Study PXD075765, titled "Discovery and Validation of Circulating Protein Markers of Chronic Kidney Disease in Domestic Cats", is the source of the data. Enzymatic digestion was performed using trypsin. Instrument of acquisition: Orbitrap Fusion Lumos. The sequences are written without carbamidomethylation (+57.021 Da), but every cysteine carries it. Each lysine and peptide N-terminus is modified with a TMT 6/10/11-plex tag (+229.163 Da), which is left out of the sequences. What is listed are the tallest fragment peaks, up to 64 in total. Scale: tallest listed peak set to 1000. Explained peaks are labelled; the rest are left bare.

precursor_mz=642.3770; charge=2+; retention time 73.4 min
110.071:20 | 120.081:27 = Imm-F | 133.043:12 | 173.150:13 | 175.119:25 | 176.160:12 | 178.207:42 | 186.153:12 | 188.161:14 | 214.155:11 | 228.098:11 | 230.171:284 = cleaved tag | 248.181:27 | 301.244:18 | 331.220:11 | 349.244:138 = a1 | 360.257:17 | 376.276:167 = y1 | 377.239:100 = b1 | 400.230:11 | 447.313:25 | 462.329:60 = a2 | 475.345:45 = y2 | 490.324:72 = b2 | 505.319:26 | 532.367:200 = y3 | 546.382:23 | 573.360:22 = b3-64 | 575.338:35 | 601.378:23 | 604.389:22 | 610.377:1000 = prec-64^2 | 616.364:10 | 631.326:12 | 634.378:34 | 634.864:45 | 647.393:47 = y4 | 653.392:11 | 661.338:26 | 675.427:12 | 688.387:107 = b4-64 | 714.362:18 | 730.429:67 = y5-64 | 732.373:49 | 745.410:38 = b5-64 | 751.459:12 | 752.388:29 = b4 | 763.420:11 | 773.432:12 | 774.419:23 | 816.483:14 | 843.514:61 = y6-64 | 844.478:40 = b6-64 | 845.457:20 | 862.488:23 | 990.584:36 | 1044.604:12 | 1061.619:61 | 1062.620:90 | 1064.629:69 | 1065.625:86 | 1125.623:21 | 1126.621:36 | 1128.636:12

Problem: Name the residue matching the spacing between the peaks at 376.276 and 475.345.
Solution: Delta = 99.069; match: valine (V) (residue mass 99.068).

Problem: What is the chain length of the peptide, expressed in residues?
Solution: It contains 7 residues.

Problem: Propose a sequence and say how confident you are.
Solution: FIM(+15.99)DGVK
Match confidence: 99%

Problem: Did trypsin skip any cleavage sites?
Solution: No site was missed.

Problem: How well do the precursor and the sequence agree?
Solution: Since the calculated m/z is 642.3753, the error works out to +2.6 ppm.

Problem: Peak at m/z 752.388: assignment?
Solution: That peak, m/z 752.388, is b4: the first 4 residues (FIMD), charge 1+.

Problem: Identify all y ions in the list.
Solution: y1, y2, y3 and y4.